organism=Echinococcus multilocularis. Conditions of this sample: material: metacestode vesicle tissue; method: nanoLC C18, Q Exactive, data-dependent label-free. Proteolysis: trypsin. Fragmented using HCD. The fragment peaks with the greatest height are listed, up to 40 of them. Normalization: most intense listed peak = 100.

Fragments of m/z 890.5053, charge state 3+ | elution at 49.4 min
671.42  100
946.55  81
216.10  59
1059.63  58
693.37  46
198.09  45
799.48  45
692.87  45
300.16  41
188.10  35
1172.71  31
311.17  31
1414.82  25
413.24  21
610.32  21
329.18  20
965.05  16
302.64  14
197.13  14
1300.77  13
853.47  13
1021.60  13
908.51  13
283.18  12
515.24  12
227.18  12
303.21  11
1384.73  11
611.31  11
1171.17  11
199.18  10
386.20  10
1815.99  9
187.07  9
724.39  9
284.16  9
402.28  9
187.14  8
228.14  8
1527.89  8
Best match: NTIGEILLNSSLNQLLFQPTAVKR
Conf.: 99%
Mods: none | Formula: C119H201N33O36 | Error: +1.1 ppm | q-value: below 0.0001 | From protein: Myosin XV (EmuJ_001038000, A0A068YKH5) | Residues: 1420-1443 | Protein's organism: Echinococcus multilocularis | Neutral mass: 2668.494 Da
Fragment matches: 187.07 (GE internal), 188.10 (a2), 198.09 (b2-H2O), 199.18 (IL-CO internal), 216.10 (b2), 227.18 (IL internal), 228.14 (LN internal), 300.16 (IGE internal), 303.21 (y2), 311.17 (b3-H2O), 329.18 (b3), 386.20 (b4), 402.28 (y3), 413.24 (IGEI internal), 610.32 (b6-H2O), 611.31 (b6-NH3), 671.42 (y6), 724.39 (b7-NH3), 799.48 (y7), 908.51 (y16++), 946.55 (y8), 965.05 (y17++), 1059.63 (y9), 1171.17 (y21++), 1172.71 (y10), 1300.77 (y11), 1414.82 (y12)